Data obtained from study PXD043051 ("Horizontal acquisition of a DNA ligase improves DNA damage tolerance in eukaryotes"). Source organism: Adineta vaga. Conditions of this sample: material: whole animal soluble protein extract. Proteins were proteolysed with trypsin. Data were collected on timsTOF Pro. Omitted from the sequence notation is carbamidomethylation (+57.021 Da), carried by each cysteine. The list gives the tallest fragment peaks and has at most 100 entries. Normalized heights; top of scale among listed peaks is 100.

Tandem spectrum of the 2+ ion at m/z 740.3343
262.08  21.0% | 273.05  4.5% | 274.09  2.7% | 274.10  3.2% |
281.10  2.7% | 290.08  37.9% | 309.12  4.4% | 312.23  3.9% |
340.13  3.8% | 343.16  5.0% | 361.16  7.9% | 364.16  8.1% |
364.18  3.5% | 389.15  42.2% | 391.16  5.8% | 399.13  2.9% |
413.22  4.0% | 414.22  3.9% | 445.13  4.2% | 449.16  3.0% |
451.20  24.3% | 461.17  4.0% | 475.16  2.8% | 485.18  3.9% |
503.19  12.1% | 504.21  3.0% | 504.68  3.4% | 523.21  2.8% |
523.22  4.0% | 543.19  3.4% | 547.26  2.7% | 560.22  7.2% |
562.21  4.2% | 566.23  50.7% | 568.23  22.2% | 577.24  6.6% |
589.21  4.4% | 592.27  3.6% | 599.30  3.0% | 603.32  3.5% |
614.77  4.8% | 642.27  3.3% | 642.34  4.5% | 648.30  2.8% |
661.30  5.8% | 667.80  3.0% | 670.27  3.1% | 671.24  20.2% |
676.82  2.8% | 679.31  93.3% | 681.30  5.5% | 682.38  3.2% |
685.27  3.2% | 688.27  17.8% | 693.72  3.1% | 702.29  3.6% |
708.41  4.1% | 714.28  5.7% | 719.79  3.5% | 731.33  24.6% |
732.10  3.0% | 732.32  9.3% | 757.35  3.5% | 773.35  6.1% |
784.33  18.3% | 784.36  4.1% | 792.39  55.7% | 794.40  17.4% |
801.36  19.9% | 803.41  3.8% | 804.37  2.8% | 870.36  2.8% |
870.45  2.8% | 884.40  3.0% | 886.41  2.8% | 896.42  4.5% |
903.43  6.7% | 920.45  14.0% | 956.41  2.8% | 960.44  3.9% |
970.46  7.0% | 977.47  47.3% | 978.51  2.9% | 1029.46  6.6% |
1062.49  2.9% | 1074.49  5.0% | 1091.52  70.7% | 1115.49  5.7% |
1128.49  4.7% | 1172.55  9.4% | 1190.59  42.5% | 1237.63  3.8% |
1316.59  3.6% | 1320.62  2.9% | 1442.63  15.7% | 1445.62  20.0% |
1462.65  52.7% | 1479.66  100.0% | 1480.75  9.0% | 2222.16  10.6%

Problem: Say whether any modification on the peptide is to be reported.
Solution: Negative.

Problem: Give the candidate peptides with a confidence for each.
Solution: CEVNGQILDSCGK (high, 99%)

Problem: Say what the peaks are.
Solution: y4 at 451.20; y5 at 566.23; y6 at 679.31; y7 at 792.39; y8 at 920.45; y9 at 977.47; y10 at 1091.52; y11 at 1190.59; b2 at 290.08; b3 at 389.15; b4 at 503.19; b5 at 560.22; b6 at 688.27; b7 at 801.36; b9 at 1029.46; y6-H2O at 661.30; y8-NH3 at 903.43; y9-NH3 at 960.44; y10-NH3 at 1074.49; b4-H2O at 485.18; b5-NH3 at 543.19; b6-NH3 at 671.24; b7-NH3 at 784.33; a2 at 262.08; a3 at 361.16; precursor-H2O 2+ at 731.33; precursor at 1479.66; int(EVN) at 343.16

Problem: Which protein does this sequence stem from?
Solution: Huntingtin-interacting protein 1 (EDS130_LOCUS3723, A0A813R599, Adineta ricciae), residues 1075 to 1087 (shared; other genes: 13).